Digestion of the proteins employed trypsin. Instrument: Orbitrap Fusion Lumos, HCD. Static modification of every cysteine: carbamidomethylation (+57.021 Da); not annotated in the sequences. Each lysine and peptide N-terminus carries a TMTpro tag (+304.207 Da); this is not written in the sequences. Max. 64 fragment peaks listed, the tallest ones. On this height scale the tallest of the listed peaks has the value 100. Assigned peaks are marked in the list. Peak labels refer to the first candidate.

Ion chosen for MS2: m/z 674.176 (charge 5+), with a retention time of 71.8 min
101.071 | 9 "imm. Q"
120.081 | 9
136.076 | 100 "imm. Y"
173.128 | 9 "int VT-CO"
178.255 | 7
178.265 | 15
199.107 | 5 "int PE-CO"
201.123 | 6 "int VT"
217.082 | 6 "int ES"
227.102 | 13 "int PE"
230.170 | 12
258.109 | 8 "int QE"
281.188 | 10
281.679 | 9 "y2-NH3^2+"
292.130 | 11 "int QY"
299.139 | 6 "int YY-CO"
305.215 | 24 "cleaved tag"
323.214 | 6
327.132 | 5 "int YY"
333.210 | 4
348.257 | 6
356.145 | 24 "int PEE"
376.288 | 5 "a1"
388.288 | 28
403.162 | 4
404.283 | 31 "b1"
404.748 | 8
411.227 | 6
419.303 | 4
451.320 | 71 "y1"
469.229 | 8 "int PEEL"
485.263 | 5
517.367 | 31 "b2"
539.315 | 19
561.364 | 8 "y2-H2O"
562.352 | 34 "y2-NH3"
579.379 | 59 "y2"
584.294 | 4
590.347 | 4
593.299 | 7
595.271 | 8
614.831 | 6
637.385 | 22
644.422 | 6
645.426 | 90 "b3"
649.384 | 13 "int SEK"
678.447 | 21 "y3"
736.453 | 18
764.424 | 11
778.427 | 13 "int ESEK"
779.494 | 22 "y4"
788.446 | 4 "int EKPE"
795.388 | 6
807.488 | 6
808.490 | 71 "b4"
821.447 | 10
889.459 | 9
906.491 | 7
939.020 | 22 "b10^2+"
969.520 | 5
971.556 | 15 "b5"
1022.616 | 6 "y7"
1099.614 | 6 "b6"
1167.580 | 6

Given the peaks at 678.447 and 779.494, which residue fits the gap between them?
Gap of 101.047 observed, consistent with residue mass 101.048 for threonine (T).

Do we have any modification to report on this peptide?
Negative.

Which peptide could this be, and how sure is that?
VLQYYQESEKPEELGSVTVQK (99%)
Probable second peptide in the scan: SFPQGFDTVVGEK, charge 3, m/z 673.71; its peaks: 539.315 [b2], 637.385 [y3], 736.453 [y4], 764.424 [b4], 821.447 [b5]